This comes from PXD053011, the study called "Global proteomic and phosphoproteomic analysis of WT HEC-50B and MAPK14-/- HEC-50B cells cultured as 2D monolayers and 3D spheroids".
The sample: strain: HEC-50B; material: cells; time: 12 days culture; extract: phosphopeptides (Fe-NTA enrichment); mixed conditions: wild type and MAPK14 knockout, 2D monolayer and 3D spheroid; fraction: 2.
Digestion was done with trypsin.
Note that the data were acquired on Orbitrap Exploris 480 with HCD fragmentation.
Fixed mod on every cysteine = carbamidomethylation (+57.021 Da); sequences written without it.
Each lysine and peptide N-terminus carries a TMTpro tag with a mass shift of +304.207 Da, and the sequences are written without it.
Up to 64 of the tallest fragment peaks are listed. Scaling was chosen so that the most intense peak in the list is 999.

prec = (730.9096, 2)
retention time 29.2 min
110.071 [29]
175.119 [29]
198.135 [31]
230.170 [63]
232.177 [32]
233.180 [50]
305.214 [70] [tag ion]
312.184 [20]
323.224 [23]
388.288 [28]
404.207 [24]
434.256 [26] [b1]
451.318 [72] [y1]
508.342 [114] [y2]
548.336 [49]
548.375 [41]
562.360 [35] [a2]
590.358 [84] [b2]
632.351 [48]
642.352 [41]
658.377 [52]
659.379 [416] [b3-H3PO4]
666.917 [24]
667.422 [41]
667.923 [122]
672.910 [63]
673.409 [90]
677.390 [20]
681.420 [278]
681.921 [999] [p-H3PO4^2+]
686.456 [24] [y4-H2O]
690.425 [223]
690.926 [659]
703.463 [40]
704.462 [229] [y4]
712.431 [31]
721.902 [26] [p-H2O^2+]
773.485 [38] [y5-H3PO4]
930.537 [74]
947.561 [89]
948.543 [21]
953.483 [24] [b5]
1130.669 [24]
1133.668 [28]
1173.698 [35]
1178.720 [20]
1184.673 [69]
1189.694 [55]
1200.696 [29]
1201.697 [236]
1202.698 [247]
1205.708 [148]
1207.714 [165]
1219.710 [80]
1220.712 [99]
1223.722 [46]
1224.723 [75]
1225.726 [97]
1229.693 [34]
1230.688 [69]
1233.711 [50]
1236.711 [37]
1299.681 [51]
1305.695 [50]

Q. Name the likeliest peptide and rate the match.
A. ERS(ph)PVGK
How sure: almost certain, 99%

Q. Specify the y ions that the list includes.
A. y1, y2 and y4.